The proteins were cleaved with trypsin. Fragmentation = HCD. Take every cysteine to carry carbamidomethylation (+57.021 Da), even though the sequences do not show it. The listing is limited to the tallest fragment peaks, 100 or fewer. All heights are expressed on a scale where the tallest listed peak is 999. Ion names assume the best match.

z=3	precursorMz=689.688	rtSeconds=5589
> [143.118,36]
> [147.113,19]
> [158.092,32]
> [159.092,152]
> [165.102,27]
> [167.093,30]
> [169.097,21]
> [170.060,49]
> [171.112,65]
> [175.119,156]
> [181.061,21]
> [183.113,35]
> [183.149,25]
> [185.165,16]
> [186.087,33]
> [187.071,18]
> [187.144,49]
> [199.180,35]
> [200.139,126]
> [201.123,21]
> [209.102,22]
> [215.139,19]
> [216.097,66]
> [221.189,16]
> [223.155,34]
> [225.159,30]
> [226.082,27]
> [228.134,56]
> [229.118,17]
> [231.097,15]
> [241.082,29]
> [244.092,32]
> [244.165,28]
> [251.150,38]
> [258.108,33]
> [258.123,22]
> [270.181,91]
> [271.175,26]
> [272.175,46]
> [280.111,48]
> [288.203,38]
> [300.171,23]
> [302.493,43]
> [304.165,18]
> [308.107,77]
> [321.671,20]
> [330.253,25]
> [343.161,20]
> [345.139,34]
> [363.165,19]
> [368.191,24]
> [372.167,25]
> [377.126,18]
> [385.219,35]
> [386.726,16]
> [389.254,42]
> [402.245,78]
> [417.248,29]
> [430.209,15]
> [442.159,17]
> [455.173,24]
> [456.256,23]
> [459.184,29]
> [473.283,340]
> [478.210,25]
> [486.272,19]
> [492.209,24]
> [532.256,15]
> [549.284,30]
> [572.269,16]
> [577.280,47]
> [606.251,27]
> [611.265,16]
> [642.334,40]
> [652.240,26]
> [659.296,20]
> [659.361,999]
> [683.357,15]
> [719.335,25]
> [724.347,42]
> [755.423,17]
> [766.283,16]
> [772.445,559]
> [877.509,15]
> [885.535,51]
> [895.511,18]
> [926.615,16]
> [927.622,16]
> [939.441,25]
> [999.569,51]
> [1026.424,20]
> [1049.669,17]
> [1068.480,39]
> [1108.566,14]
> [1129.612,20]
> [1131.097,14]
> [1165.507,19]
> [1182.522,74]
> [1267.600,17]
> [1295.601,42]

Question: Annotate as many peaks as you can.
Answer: 175.119: y1; 288.203: y2; 402.245: y3; 473.283: y4; 659.361: y5; 772.445: y6; 386.726: y6^2; 885.535: y7; 999.569: y8; 171.112: b2; 270.181: b3; 417.248: b4; 577.280: b5; 724.347: b6; 939.441: b8; 1068.480: b9; 1182.522: b10; 1295.601: b11; 158.092: y1-NH3; 271.175: y2-NH3; 385.219: y3-NH3; 456.256: y4-NH3; 642.334: y5-NH3; 321.671: y5-NH3^2; 755.423: y6-NH3; 143.118: a2; 389.254: a4; 549.284: a5; 186.087: internal AN; 200.139: internal NI-CO; 216.097: internal SQ; 226.082: internal EN-H2O; 228.134: internal NI; 244.092: internal EN; 258.108: internal QE; 258.123: internal WA; 272.175: internal IW-CO; 280.111: internal FC-CO; 300.171: internal IW; 304.165: internal GVF; 308.107: internal FC; 345.139: internal SQE; 363.165: internal FSQ; 372.167: internal WAN; 455.173: internal FCF; 459.184: internal SQEN; 492.209: internal FSQE; 159.092: imm. W

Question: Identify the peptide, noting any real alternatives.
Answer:
* LGVFCFSQENIIWANLR (near certain, 99%)

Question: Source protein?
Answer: Cartilage oligomeric matrix protein (COMP, P49747), residues 722 to 738.

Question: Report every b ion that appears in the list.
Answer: b2, b3, b4, b5, b6, b8, b9, b10 and b11.

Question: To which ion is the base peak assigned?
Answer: The ion y5 accounts for m/z 659.361: the last 5 residues (WANLR), charge 1+.